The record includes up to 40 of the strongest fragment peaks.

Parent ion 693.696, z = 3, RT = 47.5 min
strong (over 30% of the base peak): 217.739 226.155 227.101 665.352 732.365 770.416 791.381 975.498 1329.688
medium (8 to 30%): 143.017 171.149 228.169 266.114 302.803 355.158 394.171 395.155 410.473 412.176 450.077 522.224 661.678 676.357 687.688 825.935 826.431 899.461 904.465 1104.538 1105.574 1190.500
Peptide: QGPEQPLPKEALDNSTNLK (fairly high)
Molecular formula: C89H147N25O32; Calculated monoisotopic mass: 2078.0644 Da; Matched intensity: 76%; Cleavages seen: 8 of 18; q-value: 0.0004; Species: Mus musculus; Observed mass: 2078.066 Da; Residues the ladder does not order: Q1-E4, P6-L7, P8-K9, N14-K19
Explained peaks: int(PK) (226.155), int(PE) (227.101), b3-NH3+ (266.114), int(PEQ) (355.158), b4-H2O+ (394.171), b4-NH3+ (395.155), b4+ (412.176), b5-H2O+ (522.224), y12++ (665.352), y6+ (676.357), p-H2O+++ (687.688), b7-H2O+ (732.365), y14++ (770.416), y7+ (791.381), y15-NH3++ (825.935), y15-NH3++ isotope (826.431), y8+ (904.465), y9+ (975.498), y10+ (1104.538), y12+ (1329.688)

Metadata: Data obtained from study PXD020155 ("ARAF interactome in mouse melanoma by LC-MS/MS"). Sample origin: Mus musculus. The sample: strain: NRAS-mutated mouse melanoma cells; material: cultured melanoma cells; medium: HAM F-12 with 10% fetal bovine serum; extract: anti-ARAF immunoprecipitation, on-bead tryptic digest. Proteolytic enzyme: trypsin. Tandem mass spectra were obtained on Q Exactive HF-X by means of HCD fragmentation.